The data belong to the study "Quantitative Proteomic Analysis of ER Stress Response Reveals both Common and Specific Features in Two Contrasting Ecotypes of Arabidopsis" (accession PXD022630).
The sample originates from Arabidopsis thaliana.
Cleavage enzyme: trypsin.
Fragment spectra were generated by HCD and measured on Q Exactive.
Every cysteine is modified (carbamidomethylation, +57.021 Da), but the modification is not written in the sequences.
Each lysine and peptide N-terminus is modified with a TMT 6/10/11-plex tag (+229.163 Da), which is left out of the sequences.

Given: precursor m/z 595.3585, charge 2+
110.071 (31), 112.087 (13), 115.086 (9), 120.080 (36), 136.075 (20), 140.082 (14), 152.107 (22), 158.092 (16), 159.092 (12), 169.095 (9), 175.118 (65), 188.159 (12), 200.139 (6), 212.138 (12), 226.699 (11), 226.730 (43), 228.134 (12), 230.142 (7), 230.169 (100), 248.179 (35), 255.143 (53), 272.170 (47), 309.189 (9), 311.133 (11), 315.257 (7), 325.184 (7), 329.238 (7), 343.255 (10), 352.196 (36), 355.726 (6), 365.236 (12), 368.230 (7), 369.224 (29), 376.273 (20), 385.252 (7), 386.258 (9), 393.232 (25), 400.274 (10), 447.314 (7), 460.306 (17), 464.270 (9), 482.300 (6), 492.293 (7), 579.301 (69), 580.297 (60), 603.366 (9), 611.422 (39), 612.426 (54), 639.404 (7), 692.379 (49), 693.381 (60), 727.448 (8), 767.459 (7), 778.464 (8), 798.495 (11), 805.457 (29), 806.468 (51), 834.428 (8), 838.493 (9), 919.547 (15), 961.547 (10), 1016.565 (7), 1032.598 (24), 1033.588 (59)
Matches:
#1 YADIIIPR | 0.99
Mods: only the fixed ones; Molecular formula: C53[13C]4H93N12[15N]O14; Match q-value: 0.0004; Neutral mass: 1188.702 Da
Matched peaks:
112.087 imm(R-17)
136.075 imm(Y)
158.092 y(1)-17
175.118 y(1)
230.169 tag ion
255.143 y(2)-17
272.170 y(2)
365.236 a(1)
368.230 y(3)-17
385.252 y(3)
393.232 b(1)
464.270 b(2)
579.301 b(3)
611.422 y(5)
692.379 b(4)
805.457 b(5)